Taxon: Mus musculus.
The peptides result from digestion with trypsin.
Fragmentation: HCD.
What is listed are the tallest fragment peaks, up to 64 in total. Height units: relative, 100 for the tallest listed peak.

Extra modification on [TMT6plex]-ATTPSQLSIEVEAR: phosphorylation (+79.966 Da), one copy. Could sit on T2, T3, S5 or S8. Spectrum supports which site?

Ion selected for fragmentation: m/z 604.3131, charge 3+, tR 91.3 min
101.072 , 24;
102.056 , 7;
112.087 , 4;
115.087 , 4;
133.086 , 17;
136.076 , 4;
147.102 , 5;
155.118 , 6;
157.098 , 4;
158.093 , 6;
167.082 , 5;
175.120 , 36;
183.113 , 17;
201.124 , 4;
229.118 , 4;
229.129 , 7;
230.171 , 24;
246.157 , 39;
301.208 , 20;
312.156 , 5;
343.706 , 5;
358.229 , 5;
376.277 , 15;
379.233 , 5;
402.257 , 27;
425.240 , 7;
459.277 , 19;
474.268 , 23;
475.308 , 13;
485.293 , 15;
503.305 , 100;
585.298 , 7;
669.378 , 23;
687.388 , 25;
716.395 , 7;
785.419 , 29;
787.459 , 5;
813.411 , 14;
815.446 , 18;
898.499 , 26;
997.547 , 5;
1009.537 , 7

Ion(s) b5+ at 687.388 and b6+ at 815.446: match for S8, no match for S5. A fit to b3+ at 503.305, b5+ at 687.388 and b6+ at 815.446 is obtained with S8 and not with T3. S8, not T2, is consistent with b2+ at 402.257, b3+ at 503.305 and b5+ at 687.388. Modified at S8: [TMT6plex]-ATTPSQLS[Phospho]IEVEAR.

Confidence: 0.99
Explained peaks: 503.305 b3+, 246.157 y2+, 175.120 y1+, 785.419 y7-H3PO4+, 402.257 b2+, 898.499 y8-H3PO4+, 687.388 b5+, 230.171 tag ion, 101.072 imm. Q, 474.268 y4+, 669.378 b5-H2O+, 301.208 b1+, 815.446 b6+, 485.293 b3-H2O+, 475.308 a3+, 102.056 imm. E, 585.298 y5-H2O+, 716.395 y6+, 229.129 y2-NH3+, 158.093 y1-NH3+, 997.547 b8-H3PO4+, 201.124 int. EV-CO, 229.118 int. EV, 112.087 imm. R-NH3